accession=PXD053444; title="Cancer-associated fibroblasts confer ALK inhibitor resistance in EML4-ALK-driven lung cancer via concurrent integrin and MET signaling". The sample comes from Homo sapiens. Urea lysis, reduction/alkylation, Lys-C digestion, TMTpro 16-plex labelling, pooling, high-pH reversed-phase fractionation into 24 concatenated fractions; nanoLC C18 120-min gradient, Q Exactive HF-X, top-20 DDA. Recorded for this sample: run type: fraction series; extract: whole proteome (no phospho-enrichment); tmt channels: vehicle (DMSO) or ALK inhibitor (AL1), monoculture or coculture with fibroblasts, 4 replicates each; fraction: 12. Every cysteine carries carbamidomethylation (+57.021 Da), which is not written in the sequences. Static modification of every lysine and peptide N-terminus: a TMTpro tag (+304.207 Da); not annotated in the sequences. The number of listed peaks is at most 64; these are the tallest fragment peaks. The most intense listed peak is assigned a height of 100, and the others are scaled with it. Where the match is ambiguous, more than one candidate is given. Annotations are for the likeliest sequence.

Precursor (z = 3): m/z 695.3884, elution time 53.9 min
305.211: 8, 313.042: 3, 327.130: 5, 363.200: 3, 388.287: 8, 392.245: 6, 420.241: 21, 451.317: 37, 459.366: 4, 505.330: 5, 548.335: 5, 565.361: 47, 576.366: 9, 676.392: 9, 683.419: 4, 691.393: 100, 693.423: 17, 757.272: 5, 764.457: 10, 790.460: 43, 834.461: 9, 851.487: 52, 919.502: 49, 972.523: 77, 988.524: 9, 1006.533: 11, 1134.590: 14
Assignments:
- y1+, 451.317
- y2+, 565.361
- y3+, 693.423
- y4+, 764.457
- y5+, 851.487
- b1+, 392.245
- b2+, 505.330
- b3+, 576.366
- b4+, 691.393
- b5+, 790.460
- b6+, 919.502
- b7+, 1006.533
- b8+, 1134.590
- y2-NH3+, 548.335
- y3-NH3+, 676.392
- y5-NH3+, 834.461
- b7-H2O+, 988.524
Best match: SLADVESQVSAQNK, probability 0.99
Elemental formula: C76[13C]14H152N20[15N]4O31
Calculated mass: 2083.1406 Da
Taxon: Homo sapiens
Order not shown by the fragments: none